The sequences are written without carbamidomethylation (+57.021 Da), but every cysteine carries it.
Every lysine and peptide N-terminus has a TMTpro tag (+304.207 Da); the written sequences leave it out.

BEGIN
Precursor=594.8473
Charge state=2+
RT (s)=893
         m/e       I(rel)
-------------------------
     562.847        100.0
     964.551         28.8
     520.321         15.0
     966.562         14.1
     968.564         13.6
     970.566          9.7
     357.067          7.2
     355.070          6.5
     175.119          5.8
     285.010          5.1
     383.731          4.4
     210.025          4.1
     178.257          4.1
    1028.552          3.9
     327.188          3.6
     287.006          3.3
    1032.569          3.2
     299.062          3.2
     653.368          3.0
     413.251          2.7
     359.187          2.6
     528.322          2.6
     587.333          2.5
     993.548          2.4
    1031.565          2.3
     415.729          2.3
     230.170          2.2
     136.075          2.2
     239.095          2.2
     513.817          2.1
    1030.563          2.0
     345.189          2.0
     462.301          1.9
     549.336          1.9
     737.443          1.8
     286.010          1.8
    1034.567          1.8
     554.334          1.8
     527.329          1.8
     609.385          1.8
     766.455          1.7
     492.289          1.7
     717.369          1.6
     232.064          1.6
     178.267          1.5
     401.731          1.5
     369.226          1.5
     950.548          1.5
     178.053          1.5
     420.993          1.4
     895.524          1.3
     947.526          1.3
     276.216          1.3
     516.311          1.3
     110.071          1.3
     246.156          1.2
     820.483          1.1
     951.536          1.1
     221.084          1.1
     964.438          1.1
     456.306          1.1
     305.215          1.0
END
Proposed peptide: M(ox)QHLIAR, probability 0.90
PTMs: oxidation on M1 | Chemical formula: C45[13C]7H90N14[15N]2O13S | Calculated mass: 1187.6770 Da | Precursor mass error: +2.6 ppm | Share of listed intensity explained: 40% | Bonds covered: 6 of 6 | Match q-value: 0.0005 | Protein's organism: Mus musculus
Peak annotations: 110.071 (H immonium), 175.119 (y1), 246.156 (y2), 305.215 (intact tag), 369.226 (y6++), 415.729 (b4++), 516.311 (b2-CH4SO), 562.847 (p-CH4SO++), 609.385 (y5), 653.368 (b3-CH4SO), 717.369 (b3), 737.443 (y6), 766.455 (b4-CH4SO)

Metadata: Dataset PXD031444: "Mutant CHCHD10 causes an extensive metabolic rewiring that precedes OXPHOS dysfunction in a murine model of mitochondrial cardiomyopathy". Source species: Mus musculus. Recorded for this sample: material: heart. enzyme=trypsin. Fragmentation was carried out by HCD, with Orbitrap Fusion Lumos as the instrument.